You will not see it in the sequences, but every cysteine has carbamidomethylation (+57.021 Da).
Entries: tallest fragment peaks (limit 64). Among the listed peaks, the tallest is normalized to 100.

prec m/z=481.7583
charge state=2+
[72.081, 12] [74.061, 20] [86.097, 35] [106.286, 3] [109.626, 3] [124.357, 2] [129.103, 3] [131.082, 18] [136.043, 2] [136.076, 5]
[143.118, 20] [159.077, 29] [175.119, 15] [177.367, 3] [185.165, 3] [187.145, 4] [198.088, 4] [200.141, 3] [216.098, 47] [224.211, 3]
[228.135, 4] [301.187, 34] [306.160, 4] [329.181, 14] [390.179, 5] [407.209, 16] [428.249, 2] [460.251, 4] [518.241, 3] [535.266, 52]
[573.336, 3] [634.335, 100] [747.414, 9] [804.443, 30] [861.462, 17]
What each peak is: y1 +R at 175.119 | y2 +M at 306.160 | y3 +T at 407.209 | y4 +Q at 535.266 | y5 +V at 634.335 | y6 +I at 747.414 | y7 +G at 804.443 | y8 +G at 861.462 | b2 +TG at 159.077 | b3 +G at 216.098 | b4 +I at 329.181 | b5 +V at 428.249 | y3-NH3 at 390.179 | y4-NH3 at 518.241 | b3-H2O at 198.088 | a1 at 74.061 | a2 at 131.082 | a4 at 301.187 | VQ-CO internal at 200.141 | VQ internal at 228.135 | V immonium at 72.081 | L/I immonium at 86.097
Shortlist:
1) TGGIVQTMR [99%]
Taxon: Verticillium dahliae
Neutral mass: 961.502 Da
Order not shown by the fragments: none

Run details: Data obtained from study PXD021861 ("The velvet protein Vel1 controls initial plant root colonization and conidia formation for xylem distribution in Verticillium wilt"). Organism: Verticillium dahliae JR2. The sample: strain: JR2; material: mycelium; medium: potato dextrose medium; time: 72 h growth; extract: GFP-Trap affinity pull-down. Enzyme: trypsin. Instrument: Q Exactive HF. Multiply charged fragments may be listed at their singly charged m/z, since the data were charge-deconvoluted.